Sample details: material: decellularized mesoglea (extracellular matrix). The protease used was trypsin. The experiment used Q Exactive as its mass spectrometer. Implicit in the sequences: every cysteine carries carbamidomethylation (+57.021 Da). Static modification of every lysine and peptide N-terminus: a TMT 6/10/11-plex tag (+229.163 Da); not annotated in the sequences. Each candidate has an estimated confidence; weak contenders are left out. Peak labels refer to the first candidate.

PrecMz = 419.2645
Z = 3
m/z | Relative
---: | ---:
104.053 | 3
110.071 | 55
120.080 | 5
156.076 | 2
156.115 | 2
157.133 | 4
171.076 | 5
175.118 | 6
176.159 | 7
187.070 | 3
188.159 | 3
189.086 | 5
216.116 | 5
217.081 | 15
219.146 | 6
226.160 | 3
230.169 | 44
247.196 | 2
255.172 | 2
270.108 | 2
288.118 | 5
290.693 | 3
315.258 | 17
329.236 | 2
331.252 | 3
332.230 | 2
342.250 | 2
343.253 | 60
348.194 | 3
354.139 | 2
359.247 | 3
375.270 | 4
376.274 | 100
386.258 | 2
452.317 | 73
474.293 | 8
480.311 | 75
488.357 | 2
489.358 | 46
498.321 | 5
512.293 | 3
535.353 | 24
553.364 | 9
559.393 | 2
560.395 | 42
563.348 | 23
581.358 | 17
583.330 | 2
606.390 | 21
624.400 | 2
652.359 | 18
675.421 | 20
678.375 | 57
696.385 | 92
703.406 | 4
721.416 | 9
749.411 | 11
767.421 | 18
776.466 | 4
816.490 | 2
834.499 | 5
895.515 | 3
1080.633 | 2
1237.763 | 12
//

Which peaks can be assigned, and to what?
- 376.274: y1
- 489.358: y2
- 560.395: y3
- 675.421: y4
- 776.466: y5
- 343.253: b1
- 480.311: b2
- 581.358: b3
- 696.385: b4
- 767.421: b5
- 359.247: y1-NH3
- 895.515: y6-H2O
- 563.348: b3-H2O
- 678.375: b4-H2O
- 749.411: b5-H2O
- 315.258: a1
- 452.317: a2
- 553.364: a3
- 187.070: int DA
- 189.086: int TD-CO
- 217.081: int TD
- 270.108: int TDA-H2O
- 288.118: int TDA
- 354.139: int HTD
- 110.071: immonium H
- 230.169: whole tag

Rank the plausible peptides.
* LHTDALK [secure, 99%]

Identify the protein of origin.
Prolyl 4-hydroxylase alpha subunit Fe(2+) 2OG dioxygenase domain-containing protein (NEMVEDRAFT_v1g240746, A7RUA0), residues 167 to 173.

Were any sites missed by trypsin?
Zero missed sites.